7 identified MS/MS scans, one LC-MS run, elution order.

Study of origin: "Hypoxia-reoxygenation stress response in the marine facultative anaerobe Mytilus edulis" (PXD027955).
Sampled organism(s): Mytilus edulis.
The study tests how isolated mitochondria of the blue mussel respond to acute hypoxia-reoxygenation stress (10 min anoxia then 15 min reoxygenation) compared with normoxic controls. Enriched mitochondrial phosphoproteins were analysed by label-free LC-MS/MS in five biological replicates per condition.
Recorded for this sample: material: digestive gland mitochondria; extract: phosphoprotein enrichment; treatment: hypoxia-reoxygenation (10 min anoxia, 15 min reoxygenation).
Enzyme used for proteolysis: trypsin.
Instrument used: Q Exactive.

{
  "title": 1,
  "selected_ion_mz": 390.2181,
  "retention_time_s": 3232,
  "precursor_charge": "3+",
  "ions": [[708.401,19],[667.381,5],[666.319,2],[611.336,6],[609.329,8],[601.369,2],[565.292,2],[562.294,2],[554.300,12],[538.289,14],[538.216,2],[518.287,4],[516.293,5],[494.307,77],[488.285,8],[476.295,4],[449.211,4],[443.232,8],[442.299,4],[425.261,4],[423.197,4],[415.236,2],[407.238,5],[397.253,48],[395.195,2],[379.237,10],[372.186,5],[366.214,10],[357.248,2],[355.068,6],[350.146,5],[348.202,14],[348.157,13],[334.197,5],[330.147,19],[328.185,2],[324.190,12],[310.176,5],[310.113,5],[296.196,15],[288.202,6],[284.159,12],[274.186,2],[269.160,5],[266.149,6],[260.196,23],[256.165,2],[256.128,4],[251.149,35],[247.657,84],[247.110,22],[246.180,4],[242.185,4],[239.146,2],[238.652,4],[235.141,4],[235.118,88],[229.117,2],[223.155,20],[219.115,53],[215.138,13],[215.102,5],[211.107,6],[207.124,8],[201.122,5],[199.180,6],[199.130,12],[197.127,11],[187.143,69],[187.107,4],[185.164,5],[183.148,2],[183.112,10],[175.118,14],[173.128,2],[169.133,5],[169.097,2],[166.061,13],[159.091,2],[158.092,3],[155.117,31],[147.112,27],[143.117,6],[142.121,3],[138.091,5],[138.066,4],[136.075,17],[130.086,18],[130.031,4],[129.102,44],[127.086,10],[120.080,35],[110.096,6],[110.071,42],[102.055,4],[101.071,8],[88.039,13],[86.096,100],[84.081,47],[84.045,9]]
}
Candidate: M(ox)VTIVDPHLK 0.99
Precursor error: +0.2 ppm | Bonds covered: 8 of 9
Fragment matches: 147.112 (y1); 260.196 (y2); 397.253 (y3); 199.130 (y3(2+)); 494.307 (y4); 247.657 (y4(2+)); 609.329 (y5); 708.401 (y6); 247.110 (b2); 348.157 (b3); 129.102 (y1-H2O); 130.086 (y1-NH3); 242.185 (y2-H2O); 476.295 (y4-H2O); 239.146 (y4-NH3(2+)); 183.112 (b2-CH4SO); 284.159 (b3-CH4SO); 330.147 (b3-H2O); 443.232 (b4-H2O); 611.336 (b6-CH4SO); 219.115 (a2); 173.128 (int(VT-CO)); 187.107 (int(VD-CO)); 187.143 (int(TI-CO)); 197.127 (int(TI-H2O)); 201.122 (int(VT)); 207.124 (int(PH-CO)); 215.102 (int(VD)); 215.138 (int(TI)); 223.155 (int(HL-CO)); 235.118 (int(PH)); 251.149 (int(HL)); 328.185 (int(IVD)); 348.202 (int(PHL)); 350.146 (int(DPH)); 449.211 (int(VDPH)); 84.081 (Imm-K-NH3); 86.096 (Imm-L/I); 88.039 (Imm-D); 110.071 (Imm-H)

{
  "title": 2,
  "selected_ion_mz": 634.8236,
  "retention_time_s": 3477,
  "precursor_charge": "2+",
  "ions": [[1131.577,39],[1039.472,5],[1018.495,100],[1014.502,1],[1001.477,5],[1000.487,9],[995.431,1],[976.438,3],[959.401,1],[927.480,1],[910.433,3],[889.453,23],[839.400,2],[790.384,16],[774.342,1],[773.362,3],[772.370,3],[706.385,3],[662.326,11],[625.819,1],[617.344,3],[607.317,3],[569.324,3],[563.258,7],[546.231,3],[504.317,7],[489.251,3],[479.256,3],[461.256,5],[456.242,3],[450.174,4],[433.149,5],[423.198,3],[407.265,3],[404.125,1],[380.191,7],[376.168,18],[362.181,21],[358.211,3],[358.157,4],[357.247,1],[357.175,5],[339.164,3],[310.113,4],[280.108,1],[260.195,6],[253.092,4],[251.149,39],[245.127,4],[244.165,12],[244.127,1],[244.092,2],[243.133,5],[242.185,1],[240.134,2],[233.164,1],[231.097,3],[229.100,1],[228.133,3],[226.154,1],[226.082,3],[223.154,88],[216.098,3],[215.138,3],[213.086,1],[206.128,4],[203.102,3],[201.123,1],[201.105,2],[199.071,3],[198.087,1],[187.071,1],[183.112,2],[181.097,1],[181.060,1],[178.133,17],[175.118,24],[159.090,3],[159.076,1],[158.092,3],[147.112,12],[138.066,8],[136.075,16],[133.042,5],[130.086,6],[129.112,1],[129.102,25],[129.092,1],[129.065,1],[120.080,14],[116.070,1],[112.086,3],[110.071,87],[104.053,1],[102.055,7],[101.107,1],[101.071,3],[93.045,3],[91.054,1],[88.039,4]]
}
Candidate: HIEVQVLC(cam)DR 0.99
Precursor error: -1.3 ppm | Bonds covered: 8 of 9
Fragment matches: 175.118 (y1); 450.174 (y3); 563.258 (y4); 662.326 (y5); 790.384 (y6); 889.453 (y7); 1018.495 (y8); 1131.577 (y9); 251.149 (b2); 380.191 (b3); 479.256 (b4); 607.317 (b5); 706.385 (b6); 158.092 (y1-NH3); 433.149 (y3-NH3); 546.231 (y4-NH3); 772.370 (y6-H2O); 773.362 (y6-NH3); 1000.487 (y8-H2O); 362.181 (b3-H2O); 223.154 (a2); 625.819 (prec-H2O(2+)); 215.138 (int(IE-CO)); 228.133 (int(VQ)); 243.133 (int(IE)); 339.164 (int(EVQ-H2O)); 357.175 (int(EVQ)); 456.242 (int(EVQV)); 88.039 (Imm-D); 101.071 (Imm-Q); 102.055 (Imm-E); 110.071 (Imm-H); 112.086 (Imm-R-NH3); 129.112 (Imm-R); 133.042 (Imm-C(cam))
Looks chimeric with: NEC(cam)FLSHKDDSPDLPK (3+), giving 147.112 (y1); 244.092 (b2); 244.165 (y2); 357.247 (y3); 404.125 (b3); 569.324 (y5); 1014.502 (y9)

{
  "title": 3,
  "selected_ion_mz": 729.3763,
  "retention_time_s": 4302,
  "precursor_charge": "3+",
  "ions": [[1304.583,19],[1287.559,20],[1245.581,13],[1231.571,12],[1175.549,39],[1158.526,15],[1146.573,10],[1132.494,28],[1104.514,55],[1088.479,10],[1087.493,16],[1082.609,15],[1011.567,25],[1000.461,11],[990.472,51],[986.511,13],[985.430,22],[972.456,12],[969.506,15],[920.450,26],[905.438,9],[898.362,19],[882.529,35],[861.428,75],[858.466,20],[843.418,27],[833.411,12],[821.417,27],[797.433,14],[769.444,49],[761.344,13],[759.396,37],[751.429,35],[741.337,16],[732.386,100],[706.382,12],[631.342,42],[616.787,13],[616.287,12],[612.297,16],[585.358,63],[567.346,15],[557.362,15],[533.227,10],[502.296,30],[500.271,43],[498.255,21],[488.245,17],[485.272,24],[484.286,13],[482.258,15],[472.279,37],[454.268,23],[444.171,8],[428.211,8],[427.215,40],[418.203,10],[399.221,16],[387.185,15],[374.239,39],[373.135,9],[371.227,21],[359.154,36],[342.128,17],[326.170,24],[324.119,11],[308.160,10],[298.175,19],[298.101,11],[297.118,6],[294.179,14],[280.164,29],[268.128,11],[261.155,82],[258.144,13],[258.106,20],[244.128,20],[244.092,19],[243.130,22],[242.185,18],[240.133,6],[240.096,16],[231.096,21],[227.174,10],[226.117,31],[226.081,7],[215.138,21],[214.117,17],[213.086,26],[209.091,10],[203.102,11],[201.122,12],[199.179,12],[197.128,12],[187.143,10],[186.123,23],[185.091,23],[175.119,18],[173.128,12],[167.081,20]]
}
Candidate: IKETLPSLEANEETEQINK 0.99
Precursor error: -2.0 ppm | Bonds covered: 15 of 18
Fragment matches: 261.155 (y2); 374.239 (y3); 502.296 (y4); 631.342 (y5); 732.386 (y6); 861.428 (y7); 990.472 (y8); 1104.514 (y9); 1175.549 (y10); 1304.583 (y11); 242.185 (b2); 371.227 (b3); 472.279 (b4); 585.358 (b5); 769.444 (b7); 882.529 (b8); 1011.567 (b9); 1082.609 (b10); 244.128 (y2-NH3); 484.286 (y4-H2O); 485.272 (y4-NH3); 843.418 (y7-H2O); 972.456 (y8-H2O); 1087.493 (y9-NH3); 1158.526 (y10-NH3); 1287.559 (y11-NH3); 454.268 (b4-H2O); 567.346 (b5-H2O); 751.429 (b7-H2O); 557.362 (a5); 167.081 (int(PS-H2O)); 173.128 (int(SL-CO)); 185.091 (int(PS)); 187.143 (int(TL-CO)); 197.128 (int(TL-H2O)); 201.122 (int(SL)); 203.102 (int(ET-CO)); 213.086 (int(ET-H2O)); 215.138 (int(TL)); 226.081 (int(NE-H2O)); 231.096 (int(ET)); 240.096 (int(EQ-H2O)); 240.133 (int(KE-H2O)); 244.092 (int(NE)); 258.106 (int(EQ)); 258.144 (int(KE)); 280.164 (int(LPS-H2O)); 298.175 (int(LPS)); 359.154 (int(TEQ)); 373.135 (int(NEE)); 399.221 (int(TLPS)); 427.215 (int(PSLE)); 428.211 (int(LEAN)); 444.171 (int(EANE)); 498.255 (int(PSLEA)); 612.297 (int(PSLEAN))

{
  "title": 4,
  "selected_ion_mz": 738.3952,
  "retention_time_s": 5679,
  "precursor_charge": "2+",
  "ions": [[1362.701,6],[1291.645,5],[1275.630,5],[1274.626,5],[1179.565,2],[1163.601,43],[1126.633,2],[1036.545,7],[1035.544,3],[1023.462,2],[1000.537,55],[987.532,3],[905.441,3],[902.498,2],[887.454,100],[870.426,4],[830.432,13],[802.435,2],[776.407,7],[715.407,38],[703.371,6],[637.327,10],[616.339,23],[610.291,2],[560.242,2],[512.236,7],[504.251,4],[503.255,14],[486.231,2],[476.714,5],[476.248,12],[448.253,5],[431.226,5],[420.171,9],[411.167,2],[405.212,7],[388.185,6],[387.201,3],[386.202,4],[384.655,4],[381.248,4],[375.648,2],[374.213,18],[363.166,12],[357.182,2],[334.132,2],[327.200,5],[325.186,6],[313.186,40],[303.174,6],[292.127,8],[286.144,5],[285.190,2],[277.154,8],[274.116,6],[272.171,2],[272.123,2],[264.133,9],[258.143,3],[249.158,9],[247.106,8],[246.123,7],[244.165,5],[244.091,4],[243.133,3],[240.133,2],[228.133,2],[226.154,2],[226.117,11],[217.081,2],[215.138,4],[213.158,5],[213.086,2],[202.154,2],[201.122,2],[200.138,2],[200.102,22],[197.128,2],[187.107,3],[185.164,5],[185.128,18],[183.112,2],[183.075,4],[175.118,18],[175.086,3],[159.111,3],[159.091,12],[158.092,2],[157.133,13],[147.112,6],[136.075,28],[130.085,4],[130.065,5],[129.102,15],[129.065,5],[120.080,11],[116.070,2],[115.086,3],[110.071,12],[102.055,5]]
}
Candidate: IAQYLGDVLEAQR 0.99
Precursor error: -1.5 ppm | Bonds covered: 12 of 12
Fragment matches: 175.118 (y1); 303.174 (y2); 374.213 (y3); 503.255 (y4); 616.339 (y5); 715.407 (y6); 830.432 (y7); 887.454 (y8); 1000.537 (y9); 1163.601 (y10); 1362.701 (y12); 185.128 (b2); 313.186 (b3); 476.248 (b4); 158.092 (y1-NH3); 486.231 (y4-NH3); 870.426 (y8-NH3); 1274.626 (y11-NH3); 637.327 (y11-H2O(2+)); 157.133 (a2); 285.190 (a3); 448.253 (a4); 185.164 (int(VL-CO)); 200.102 (int(AQ)); 213.158 (int(VL)); 215.138 (int(LE-CO)); 243.133 (int(LE)); 249.158 (int(YL-CO)); 264.133 (int(QY-CO)); 272.123 (int(GDV)); 277.154 (int(YL)); 292.127 (int(QY)); 363.166 (int(AQY)); 405.212 (int(QYL)); 102.055 (Imm-E); 136.075 (Imm-Y); 1275.630 (y11-NH3 iso1)

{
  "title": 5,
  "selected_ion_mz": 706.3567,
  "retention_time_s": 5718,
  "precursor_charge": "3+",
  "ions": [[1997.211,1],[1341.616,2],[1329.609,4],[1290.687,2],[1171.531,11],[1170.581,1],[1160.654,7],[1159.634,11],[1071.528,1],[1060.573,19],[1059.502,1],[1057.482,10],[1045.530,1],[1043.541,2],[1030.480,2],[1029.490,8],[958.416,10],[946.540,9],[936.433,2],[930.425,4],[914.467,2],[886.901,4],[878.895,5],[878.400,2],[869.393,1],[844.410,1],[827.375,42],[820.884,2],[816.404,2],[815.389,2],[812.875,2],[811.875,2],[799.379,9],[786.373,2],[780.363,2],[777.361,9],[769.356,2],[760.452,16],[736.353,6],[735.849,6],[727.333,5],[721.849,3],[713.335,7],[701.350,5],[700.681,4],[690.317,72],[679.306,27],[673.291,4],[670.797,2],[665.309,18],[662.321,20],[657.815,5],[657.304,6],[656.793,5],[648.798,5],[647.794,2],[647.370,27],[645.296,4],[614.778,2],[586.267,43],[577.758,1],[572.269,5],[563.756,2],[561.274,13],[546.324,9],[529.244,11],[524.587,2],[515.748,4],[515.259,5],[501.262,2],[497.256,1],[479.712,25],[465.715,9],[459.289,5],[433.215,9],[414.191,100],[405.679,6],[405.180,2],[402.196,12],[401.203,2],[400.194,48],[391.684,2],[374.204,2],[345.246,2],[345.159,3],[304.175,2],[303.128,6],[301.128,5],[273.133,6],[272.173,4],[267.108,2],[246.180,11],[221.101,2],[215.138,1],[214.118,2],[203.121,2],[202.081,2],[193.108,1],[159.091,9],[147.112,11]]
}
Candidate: RFEQEHMVNWITSNVVK 0.99
Precursor error: -1.9 ppm | Bonds covered: 15 of 16
Fragment matches: 147.112 (y1); 246.180 (y2); 345.246 (y3); 459.289 (y4); 546.324 (y5); 647.370 (y6); 760.452 (y7); 946.540 (y8); 1060.573 (y9); 1159.634 (y10); 1290.687 (y11); 304.175 (b2); 433.215 (b3); 561.274 (b4); 690.317 (b5); 827.375 (b6); 414.191 (b6(2+)); 958.416 (b7); 479.712 (b7(2+)); 1057.482 (b8); 529.244 (b8(2+)); 1171.531 (b9); 586.267 (b9(2+)); 679.306 (b10(2+)); 735.849 (b11(2+)); 786.373 (b12(2+)); 886.901 (b14(2+)); 936.433 (b15(2+)); 1043.541 (y9-NH3); 673.291 (b5-NH3); 405.679 (b6-NH3(2+)); 577.758 (b9-NH3(2+)); 670.797 (b10-NH3(2+)); 727.333 (b11-NH3(2+)); 777.361 (b12-H2O(2+)); 820.884 (b13-H2O(2+)); 878.400 (b14-NH3(2+)); 662.321 (a5); 799.379 (a6); 930.425 (a7); 1029.490 (a8); 700.681 (prec-NH3(3+)); 202.081 (int(SN)); 214.118 (int(VN)); 215.138 (int(IT)); 267.108 (int(EH)); 273.133 (int(NW-CO)); 301.128 (int(NW)); 303.128 (int(TSN)); 345.159 (int(MVN)); 400.194 (int(VNW)); 402.196 (int(TSNV)); 515.259 (int(NWIT)); 159.091 (Imm-W); 736.353 (b11(2+) iso1)

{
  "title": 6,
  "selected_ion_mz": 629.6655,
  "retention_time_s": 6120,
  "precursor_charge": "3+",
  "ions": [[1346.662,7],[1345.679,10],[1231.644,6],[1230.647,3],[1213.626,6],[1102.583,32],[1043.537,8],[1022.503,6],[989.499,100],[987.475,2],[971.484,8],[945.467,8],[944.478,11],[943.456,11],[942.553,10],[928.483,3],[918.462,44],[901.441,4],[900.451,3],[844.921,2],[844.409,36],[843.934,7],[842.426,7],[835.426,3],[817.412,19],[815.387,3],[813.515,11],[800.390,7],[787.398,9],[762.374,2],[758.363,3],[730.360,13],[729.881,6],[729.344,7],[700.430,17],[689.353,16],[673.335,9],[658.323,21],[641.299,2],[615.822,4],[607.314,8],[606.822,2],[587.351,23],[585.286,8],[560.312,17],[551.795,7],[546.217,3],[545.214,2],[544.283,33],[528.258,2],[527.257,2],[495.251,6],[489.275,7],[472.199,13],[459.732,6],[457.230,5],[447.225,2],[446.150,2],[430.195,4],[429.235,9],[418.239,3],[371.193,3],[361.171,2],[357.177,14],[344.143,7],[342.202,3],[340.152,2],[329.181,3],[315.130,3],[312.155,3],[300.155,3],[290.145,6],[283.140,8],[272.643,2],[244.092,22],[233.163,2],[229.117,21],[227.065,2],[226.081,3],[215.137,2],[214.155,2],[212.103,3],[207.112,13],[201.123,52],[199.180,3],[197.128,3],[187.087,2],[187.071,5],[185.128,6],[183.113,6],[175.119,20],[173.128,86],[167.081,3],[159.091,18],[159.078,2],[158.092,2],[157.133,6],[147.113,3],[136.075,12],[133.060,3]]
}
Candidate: SLLDIDQIATQEAAKDR 0.99
Precursor error: +0.1 ppm | Bonds covered: 15 of 16
Fragment matches: 175.119 (y1); 290.145 (y2); 418.239 (y3); 489.275 (y4); 560.312 (y5); 689.353 (y6); 817.412 (y7); 918.462 (y8); 459.732 (y8(2+)); 989.499 (y9); 495.251 (y9(2+)); 1102.583 (y10); 551.795 (y10(2+)); 1230.647 (y11); 615.822 (y11(2+)); 1345.679 (y12); 673.335 (y12(2+)); 729.881 (y13(2+)); 787.398 (y14(2+)); 843.934 (y15(2+)); 201.123 (b2); 429.235 (b4); 158.092 (y1-NH3); 800.390 (y7-NH3); 900.451 (y8-H2O); 901.441 (y8-NH3); 971.484 (y9-H2O); 1213.626 (y11-NH3); 606.822 (y11-H2O(2+)); 607.314 (y11-NH3(2+)); 835.426 (y15-NH3(2+)); 183.113 (b2-H2O); 173.128 (a2); 157.133 (int(IA-CO)); 185.128 (int(IA)); 229.117 (int(LD)); 244.092 (int(DQ)); 342.202 (int(LLD)); 344.143 (int(DID)); 357.177 (int(IDQ)); 430.195 (int(ATQE)); 457.230 (int(LDID)); 472.199 (int(DIDQ))

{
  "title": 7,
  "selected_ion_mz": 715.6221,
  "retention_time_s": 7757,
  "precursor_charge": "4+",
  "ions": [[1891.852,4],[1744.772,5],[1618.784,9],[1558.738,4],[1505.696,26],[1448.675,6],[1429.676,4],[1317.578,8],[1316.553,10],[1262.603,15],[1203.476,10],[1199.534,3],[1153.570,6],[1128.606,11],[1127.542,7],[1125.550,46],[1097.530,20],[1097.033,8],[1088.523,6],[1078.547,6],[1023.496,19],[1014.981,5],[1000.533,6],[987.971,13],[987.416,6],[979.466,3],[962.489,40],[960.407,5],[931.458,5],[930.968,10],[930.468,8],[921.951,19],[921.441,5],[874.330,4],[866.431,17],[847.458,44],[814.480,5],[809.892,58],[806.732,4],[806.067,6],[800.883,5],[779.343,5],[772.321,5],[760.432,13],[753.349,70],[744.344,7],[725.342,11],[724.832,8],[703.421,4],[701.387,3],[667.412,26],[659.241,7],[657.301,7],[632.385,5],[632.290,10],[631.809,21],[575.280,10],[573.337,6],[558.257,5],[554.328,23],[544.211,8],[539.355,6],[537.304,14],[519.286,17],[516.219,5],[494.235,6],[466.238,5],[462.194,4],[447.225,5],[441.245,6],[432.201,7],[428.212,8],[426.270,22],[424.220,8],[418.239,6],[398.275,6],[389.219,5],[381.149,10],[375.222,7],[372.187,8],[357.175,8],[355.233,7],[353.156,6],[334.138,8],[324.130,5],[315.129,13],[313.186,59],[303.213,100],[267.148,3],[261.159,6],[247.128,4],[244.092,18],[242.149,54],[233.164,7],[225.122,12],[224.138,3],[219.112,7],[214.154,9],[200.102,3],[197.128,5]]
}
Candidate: IQALQLFADQLIGGEHYDSGAITDKR 0.99
Precursor error: +1.1 ppm | Bonds covered: 20 of 25
Fragment matches: 303.213 (y2); 418.239 (y3); 519.286 (y4); 760.432 (y7); 847.458 (y8); 962.489 (y9); 1125.550 (y10); 1262.603 (y11); 631.809 (y11(2+)); 1448.675 (y13); 724.832 (y13(2+)); 1505.696 (y14); 753.349 (y14(2+)); 1618.784 (y15); 809.892 (y15(2+)); 866.431 (y16(2+)); 930.468 (y17(2+)); 987.971 (y18(2+)); 1023.496 (y19(2+)); 1097.033 (y20(2+)); 1153.570 (y21(2+)); 242.149 (b2); 313.186 (b3); 426.270 (b4); 554.328 (b5); 667.412 (b6); 814.480 (b7); 1000.533 (b9); 1128.606 (b10); 744.344 (y14-H2O(2+)); 800.883 (y15-H2O(2+)); 921.951 (y17-NH3(2+)); 979.466 (y18-NH3(2+)); 1014.981 (y19-NH3(2+)); 1088.523 (y20-NH3(2+)); 224.138 (b2-H2O); 225.122 (b2-NH3); 537.304 (b5-NH3); 214.154 (a2); 398.275 (a4); 200.102 (int(QA)); 219.112 (int(FA)); 233.164 (int(LF-CO)); 244.092 (int(DQ)); 261.159 (int(LF)); 315.129 (int(ADQ)); 324.130 (int(GEH)); 334.138 (int(FAD)); 355.233 (int(LQL)); 357.175 (int(DQL)); 381.149 (int(GGEH)); 389.219 (int(QLF)); 428.212 (int(ADQL)); 441.245 (int(QALQ)); 447.225 (int(LFAD)); 462.194 (int(FADQ)); 930.968 (y17(2+) iso1); 1097.530 (y20(2+) iso1)